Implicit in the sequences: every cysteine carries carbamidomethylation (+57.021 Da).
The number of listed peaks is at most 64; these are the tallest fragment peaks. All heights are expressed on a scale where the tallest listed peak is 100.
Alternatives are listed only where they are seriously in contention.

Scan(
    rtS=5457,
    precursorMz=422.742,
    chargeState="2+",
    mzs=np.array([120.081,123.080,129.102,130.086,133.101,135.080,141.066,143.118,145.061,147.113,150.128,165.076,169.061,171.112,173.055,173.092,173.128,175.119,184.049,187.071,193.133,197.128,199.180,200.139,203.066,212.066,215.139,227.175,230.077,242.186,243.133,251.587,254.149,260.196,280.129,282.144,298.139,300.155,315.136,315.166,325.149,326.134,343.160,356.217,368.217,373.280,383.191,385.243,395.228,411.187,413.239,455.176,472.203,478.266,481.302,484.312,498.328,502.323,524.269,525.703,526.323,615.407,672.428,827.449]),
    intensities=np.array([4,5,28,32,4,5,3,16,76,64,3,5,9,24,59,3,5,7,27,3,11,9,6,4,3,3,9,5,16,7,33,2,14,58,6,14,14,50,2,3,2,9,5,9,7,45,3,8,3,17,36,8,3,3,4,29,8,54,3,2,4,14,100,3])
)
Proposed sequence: [Carbamyl]-EGLELLK
Match probability: 0.90
PTMs: carbamylation on the N-terminus
Explained intensity: 78%
Backbone bonds with an ion: 6 of 6
Order not shown by the fragments: none
Fragment assignments: 129.102 -> y1-H2O | 130.086 -> y1-NH3 | 143.118 -> int. GL-CO | 145.061 -> a1 | 147.113 -> y1 | 171.112 -> int. GL | 173.055 -> b1 | 199.180 -> int. LL-CO | 212.066 -> b2-H2O | 215.139 -> int. LE-CO | 227.175 -> int. LL | 230.077 -> b2 | 242.186 -> y2-H2O | 243.133 -> int. LE | 260.196 -> y2 | 282.144 -> int. GLE-H2O | 300.155 -> int. GLE | 315.166 -> a3 | 325.149 -> b3-H2O | 343.160 -> b3 | 356.217 -> int. LEL | 373.280 -> y3 | 413.239 -> int. GLEL | 472.203 -> b4 | 484.312 -> y4-H2O | 502.323 -> y4 | 615.407 -> y5 | 672.428 -> y6

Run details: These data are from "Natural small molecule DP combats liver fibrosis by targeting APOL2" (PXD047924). The sample material stems from Homo sapiens. The sample: strain: LX-2; material: hepatic stellate cells (live-cell labeling); comparison: 20 µM DP-PT probe versus 20 µM DP-PT probe plus 100 µM DP. Enzyme used for proteolysis: trypsin. How were the spectra acquired? On Q Exactive, using HCD.